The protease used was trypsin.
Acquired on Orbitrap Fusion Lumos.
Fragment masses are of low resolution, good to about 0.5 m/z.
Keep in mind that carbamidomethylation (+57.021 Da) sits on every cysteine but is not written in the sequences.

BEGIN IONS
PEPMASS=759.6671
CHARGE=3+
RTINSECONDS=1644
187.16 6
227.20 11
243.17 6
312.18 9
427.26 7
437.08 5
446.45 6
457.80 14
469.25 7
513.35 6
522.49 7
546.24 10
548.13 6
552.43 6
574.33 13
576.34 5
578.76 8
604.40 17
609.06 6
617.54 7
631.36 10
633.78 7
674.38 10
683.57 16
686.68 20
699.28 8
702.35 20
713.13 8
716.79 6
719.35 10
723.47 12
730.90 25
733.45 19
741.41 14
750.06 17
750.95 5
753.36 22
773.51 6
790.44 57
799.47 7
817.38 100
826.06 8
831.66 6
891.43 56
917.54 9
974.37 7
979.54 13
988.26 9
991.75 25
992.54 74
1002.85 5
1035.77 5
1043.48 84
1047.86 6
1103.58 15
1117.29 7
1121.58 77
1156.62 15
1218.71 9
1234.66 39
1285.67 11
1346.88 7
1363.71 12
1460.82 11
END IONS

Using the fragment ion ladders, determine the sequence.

From precursor m/z 759.6671 and charge 3+, the neutral mass comes to 2275.979 Da.

The y ladder begins at 19.018 (water plus a proton) and is read from the C-terminus:
y2 312.18: +293.16 = maybe H + R; order not shown
y4 604.40: +292.22 = maybe E + Y; order not shown
y5 733.45: +129.05 = E
y6 790.44: +56.99 = G
y7 891.43: +100.99 = T
y8 992.54: +101.11 = T
y9 1121.58: +129.04 = E
y10 1234.66: +113.08 = L/I
y11 1363.71: +129.05 = E
y12 1460.82: +97.11 = P
Interval from the last y ion to the full peptide (MH+): 816.17 = a gap (residues unknown)

b ladder, starting at 1.007 for a proton, read from the N-terminus:
b ion 427.26: +426.25 = a gap (residues unknown)
b ion 574.33: +147.07 = F
b ion 631.36: +57.03 = G
b ion 702.35: +70.99 = A
b ion 817.38: +115.03 = D
b ion 1043.48: +226.10 = maybe E + P, or L/I + L/I; order not shown
b ion 1156.62: +113.14 = L/I
b ion 1285.67: +129.05 = E

From these steps alone: {426.25}FGADPELETTGE{292.22}{293.16}. L = Leu or Ile.

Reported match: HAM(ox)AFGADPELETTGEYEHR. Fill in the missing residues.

426.25 = HAM(ox)A (calculated 426.169)
292.22 = YE (calculated 292.106)
293.16 = HR (calculated 293.160)
Whole peptide: calculated 2275.980 Da, measured 2275.979.

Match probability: 99%
Peaks accounted for: y2+ = 312.18; b4+ = 427.26; y7++ = 446.45; b9++ = 457.80; b10-H2O++ = 513.35; b10++ = 522.49; a5+ = 546.24; b5+ = 574.33; b11++ = 578.76; y4+ = 604.40; y10-H2O++ = 609.06; b6+ = 631.36; a7+ = 674.38; b7+ = 702.35; y12++ = 730.90; y5+ = 733.45; y6+ = 790.44; b8-H2O+ = 799.47; b8+ = 817.38; y7+ = 891.43; y8+ = 992.54; b10+ = 1043.48; y9-H2O+ = 1103.58; y9+ = 1121.58; b11+ = 1156.62; y10+ = 1234.66; b12+ = 1285.67; y11+ = 1363.71; y12+ = 1460.82